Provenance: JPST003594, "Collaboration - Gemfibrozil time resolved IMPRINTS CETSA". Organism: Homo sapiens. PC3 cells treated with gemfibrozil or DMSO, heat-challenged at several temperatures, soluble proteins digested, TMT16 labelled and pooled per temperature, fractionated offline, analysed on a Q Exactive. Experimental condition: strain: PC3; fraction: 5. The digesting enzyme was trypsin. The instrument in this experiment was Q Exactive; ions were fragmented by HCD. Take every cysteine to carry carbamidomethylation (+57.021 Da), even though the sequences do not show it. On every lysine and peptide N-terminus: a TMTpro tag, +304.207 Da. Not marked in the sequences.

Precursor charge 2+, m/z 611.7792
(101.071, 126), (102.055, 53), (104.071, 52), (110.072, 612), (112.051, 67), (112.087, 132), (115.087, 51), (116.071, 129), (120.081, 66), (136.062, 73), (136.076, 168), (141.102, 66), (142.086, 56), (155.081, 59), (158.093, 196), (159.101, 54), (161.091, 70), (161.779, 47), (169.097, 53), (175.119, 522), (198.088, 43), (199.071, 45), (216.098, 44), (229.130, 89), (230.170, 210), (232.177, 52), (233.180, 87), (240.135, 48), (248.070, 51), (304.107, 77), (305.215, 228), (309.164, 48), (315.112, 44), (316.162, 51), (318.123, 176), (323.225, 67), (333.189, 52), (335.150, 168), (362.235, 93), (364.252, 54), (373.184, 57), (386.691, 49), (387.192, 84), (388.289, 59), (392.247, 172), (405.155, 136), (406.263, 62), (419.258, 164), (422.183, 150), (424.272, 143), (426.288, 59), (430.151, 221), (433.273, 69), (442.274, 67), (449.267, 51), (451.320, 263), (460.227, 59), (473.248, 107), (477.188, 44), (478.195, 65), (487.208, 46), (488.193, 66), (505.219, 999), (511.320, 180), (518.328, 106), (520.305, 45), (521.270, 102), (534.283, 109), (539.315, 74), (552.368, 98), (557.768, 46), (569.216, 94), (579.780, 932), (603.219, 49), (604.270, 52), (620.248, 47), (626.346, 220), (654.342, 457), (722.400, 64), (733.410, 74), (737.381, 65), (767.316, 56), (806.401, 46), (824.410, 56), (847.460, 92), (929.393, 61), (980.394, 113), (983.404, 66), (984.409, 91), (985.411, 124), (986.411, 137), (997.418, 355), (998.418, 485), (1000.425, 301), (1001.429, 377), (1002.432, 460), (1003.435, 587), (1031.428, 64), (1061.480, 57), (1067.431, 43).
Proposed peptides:
* SFDM(ox)SCR | 0.99
Modifications: oxidation on M4; Precursor error: -0.4 ppm; Explained intensity: 37%; Backbone bonds with an ion: 6 of 6; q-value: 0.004; Source protein: Protein BRICK1 (BRK1, Q8WUW1); Organism: Homo sapiens; Termini: one end was not made by the enzyme; Residues whose order the peaks leave open: none
Ions assigned: 112.087 [imm R-NH3], 120.081 [imm F], 158.093 [y1-NH3+], 175.119 [y1+], 305.215 [tag ion], 318.123 [y2-NH3+], 335.150 [y2+], 364.252 [a1+], 392.247 [b1+], 405.155 [y3-NH3+], 422.183 [y3+], 505.219 [y4-CH4SO+], 511.320 [a2+], 539.315 [b2+], 569.216 [y4+], 579.780 [precursor-CH4SO++], 620.248 [y5-CH4SO+], 626.346 [a3+], 654.342 [b3+], 737.381 [b4-CH4SO+], 767.316 [y6-CH4SO+], 824.410 [b5-CH4SO+]